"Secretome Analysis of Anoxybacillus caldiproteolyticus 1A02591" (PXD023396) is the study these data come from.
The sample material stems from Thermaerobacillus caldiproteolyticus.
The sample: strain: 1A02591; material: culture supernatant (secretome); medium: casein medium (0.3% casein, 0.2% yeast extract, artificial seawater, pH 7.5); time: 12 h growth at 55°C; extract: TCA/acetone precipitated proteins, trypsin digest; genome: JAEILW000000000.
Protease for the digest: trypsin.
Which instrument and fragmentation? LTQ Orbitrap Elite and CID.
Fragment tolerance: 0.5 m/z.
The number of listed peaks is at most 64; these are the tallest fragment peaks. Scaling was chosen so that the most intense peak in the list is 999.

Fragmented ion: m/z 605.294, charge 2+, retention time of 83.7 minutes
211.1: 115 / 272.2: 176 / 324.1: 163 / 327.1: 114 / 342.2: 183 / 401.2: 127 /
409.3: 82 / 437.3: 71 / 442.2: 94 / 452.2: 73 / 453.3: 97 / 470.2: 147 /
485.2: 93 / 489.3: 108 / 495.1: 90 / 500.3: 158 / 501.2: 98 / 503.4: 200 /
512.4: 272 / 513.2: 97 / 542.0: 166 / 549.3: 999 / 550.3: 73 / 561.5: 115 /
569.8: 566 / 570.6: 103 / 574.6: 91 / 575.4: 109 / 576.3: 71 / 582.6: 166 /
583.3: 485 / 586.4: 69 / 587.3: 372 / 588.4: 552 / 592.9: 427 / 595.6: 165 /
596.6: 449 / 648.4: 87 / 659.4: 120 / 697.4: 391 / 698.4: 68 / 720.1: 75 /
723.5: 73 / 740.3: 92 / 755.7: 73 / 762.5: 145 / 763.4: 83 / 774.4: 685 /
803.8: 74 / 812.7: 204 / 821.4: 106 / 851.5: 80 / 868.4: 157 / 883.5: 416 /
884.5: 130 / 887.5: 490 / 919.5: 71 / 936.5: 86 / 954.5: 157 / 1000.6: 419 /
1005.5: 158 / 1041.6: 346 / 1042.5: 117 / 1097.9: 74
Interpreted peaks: 342.2 -> y2 +HW, 470.2 -> y3 +Q, 583.3 -> y4 +L, 697.4 -> y5 +N, 883.5 -> y6 +W, 442.2 -> y6^2, 954.5 -> y7 +A, 1041.6 -> y8 +S, 569.8 -> y9^2 +P, 327.1 -> b4, 740.3 -> b7 +WNL, 868.4 -> b8 +Q, 1005.5 -> b9 +H, 503.4 -> b9^2, 324.1 -> y2-18, 452.2 -> y3-18, 453.3 -> y3-17, 936.5 -> y7-18, 723.5 -> b7-17, 851.5 -> b8-17, 596.6 -> precursor-18^2, 698.4 -> y5 isotope, 884.5 -> y6 isotope, 1042.5 -> y8 isotope
Top hit: APSAWNLQHW
Est. probability: 99%
Modifications: none
Formula: C57H76N16O14
Monoisotopic mass: 1208.5727 Da
Bonds covered: 9 of 9
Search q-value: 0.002
From protein: Nitroreductase (HNR31_000991, A0A7W0BX59)
Protein's organism: Thermaerobacillus caldiproteolyticus
Observed mass: 1208.573 Da
Peptide ends: one end was not made by the enzyme